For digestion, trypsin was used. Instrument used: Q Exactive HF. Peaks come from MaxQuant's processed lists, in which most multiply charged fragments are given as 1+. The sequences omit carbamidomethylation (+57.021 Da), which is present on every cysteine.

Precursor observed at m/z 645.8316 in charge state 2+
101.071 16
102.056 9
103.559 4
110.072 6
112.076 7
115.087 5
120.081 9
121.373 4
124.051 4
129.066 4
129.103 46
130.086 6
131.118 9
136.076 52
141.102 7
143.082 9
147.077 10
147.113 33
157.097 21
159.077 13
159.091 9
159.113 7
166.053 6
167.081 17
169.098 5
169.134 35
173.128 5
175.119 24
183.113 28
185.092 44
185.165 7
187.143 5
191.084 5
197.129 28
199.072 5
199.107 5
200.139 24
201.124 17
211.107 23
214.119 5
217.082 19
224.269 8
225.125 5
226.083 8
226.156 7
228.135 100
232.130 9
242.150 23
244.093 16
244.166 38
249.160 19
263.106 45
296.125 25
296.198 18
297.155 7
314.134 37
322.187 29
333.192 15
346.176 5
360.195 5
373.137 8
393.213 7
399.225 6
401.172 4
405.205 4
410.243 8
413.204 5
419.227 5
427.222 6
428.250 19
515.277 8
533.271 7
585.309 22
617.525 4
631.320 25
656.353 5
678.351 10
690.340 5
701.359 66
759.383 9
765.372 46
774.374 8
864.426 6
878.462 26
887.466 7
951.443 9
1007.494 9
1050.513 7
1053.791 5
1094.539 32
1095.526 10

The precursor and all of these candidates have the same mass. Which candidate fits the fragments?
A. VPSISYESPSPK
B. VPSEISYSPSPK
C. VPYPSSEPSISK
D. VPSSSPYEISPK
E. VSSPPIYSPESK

B

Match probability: 0.99
Matched peaks:
102.056  E immonium
129.103  y1-H2O
130.086  y1-NH3
136.076  Y immonium
147.113  y1
169.134  a2
197.129  b2
226.156  y2-H2O
244.166  y2
296.125  int PSE-H2O
314.134  int PSE
410.243  y4-H2O
413.204  b4
427.222  int PSEI
428.250  y4
515.277  y5
678.351  y6
765.372  y7
878.462  y8
1007.494  y9
1094.539  y10